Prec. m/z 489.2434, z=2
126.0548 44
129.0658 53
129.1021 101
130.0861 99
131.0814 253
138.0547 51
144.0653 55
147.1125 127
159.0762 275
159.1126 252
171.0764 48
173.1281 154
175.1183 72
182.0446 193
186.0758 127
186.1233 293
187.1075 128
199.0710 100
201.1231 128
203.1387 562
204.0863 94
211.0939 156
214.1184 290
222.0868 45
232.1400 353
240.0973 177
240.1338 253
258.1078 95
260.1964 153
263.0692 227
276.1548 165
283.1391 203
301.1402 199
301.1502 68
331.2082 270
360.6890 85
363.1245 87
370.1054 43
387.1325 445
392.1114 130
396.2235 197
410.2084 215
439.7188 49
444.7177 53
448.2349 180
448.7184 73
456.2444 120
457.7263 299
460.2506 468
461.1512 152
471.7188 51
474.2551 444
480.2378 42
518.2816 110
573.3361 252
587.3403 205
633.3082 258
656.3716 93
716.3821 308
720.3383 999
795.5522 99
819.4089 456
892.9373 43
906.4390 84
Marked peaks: y1-18 at 129.1021, y1-17 at 130.0861, a2 at 131.0814, y1 at 147.1125, b2 at 159.0762, b3-18 at 240.1338, y2 at 260.1964, y7^2 at 410.2084, y8-18^2 at 444.7177, int SDEE at 461.1512, parent-18^2 at 480.2378, y4 at 518.2816, y5 at 633.3082, y6 at 720.3383, y7 at 819.4089, y8 at 906.4390
Matches:
- ASVSDEELK	firm
Modified residues: none; Chemical formula: C40H68N10O18; Calculated mass: 976.4713 Da; Intensity explained: 30%; From protein: MICOS complex subunit MIC19 (CHCHD3, Q9NX63); Location: 55-63; Species: Homo sapiens; Measured neutral mass: 976.472 Da; Cleavage: one end was not made by the enzyme; Residues whose order the peaks leave open: none

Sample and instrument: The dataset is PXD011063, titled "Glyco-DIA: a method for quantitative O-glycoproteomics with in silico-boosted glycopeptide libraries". The material is from Homo sapiens. Sample details: material: serum; depletion: top 12 abundant proteins depleted; extract: Jacalin lectin enrichment (T/Tn glycopeptides), high-pH fractionated. The digestion used trypsin. MS2 spectra: HCD, acquired on Orbitrap Fusion.